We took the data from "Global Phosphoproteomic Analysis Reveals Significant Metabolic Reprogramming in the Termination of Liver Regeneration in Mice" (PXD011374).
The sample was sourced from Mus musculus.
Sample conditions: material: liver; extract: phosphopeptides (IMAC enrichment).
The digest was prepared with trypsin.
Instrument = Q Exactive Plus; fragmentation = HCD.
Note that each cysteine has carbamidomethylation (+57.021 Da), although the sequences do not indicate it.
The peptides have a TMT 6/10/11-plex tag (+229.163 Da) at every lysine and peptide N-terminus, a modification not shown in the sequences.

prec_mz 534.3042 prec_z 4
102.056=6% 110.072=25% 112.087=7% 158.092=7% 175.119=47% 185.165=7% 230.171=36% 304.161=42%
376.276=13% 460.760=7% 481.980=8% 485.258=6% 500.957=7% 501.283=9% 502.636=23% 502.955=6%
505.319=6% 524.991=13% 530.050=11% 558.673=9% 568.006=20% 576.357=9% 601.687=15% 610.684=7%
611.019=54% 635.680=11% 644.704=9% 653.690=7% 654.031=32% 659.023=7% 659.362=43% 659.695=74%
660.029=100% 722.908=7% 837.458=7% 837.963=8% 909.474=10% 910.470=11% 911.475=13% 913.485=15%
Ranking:
  LKEEQKEEEER, probability 95%
Chemical formula: C83[13C]12H159N20[15N]3O31
Theoretical neutral mass: 2133.1886 Da
Mass error: -0.4 ppm
Matched intensity: 38%
Bonds covered: 5 of 10
Protein: DDRGK domain-containing protein 1 (Ddrgk1, Q80WW9)
Precursor neutral mass: 2133.188 Da
Residues the ladder does not order: L1-K6
What each peak is: {"imm. E": 102.056, "imm. R-NH3": 112.087, "y1-NH3": 158.092, "y1": 175.119, "intact tag": 230.171, "y2": 304.161, "b6³⁺": 481.980, "b7³⁺": 524.991, "precursor-NH3⁴⁺": 530.050, "b8³⁺": 568.006, "b9³⁺": 611.019, "b10³⁺": 654.031}